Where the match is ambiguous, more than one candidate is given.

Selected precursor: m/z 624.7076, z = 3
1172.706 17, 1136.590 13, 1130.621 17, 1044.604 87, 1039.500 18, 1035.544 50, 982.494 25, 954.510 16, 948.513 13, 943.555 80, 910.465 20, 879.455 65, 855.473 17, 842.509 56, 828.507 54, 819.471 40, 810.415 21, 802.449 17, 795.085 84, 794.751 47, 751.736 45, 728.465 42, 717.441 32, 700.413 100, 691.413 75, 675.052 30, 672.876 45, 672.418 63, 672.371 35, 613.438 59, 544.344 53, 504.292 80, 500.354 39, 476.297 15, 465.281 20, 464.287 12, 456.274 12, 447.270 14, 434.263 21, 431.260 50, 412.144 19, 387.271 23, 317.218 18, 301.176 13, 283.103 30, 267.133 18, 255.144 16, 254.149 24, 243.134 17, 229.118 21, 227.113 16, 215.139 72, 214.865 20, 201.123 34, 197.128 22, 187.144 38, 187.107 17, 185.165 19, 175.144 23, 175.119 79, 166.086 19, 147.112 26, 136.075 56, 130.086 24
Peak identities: 175.12 y1 +R; 387.27 y3 +LV; 500.35 y4 +L; 613.44 y5 +L; 728.47 y6 +D; 842.51 y7 +N; 943.56 y8 +T; 1044.60 y9 +T; 1172.71 y10 +K; 504.29 b4; 301.18 b5++ +P; 700.41 b6 +V; 828.51 b7 +K; 465.28 b8++ +T; 227.11 b2-NH3; 456.27 b8-H2O++; 476.30 a4; 672.42 a6
Proposed peptides: {"SRFLPVKTTNDLLLVR": "99%"}
Monoisotopic mass: 1871.0993 Da | Mass error: +0.9 ppm | Explained intensity: 38% | Cleavages seen: 11 of 15 | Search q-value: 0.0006 | Precursor neutral mass: 1871.101 Da | Residues whose order the peaks leave open: S1-L4, L14-V15

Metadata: Experimental condition: organism: Homo sapiens (ancient); material: dental calculus; extract: demineralized, SP3 protein extraction. enzyme=trypsin. Data were collected on Q Exactive.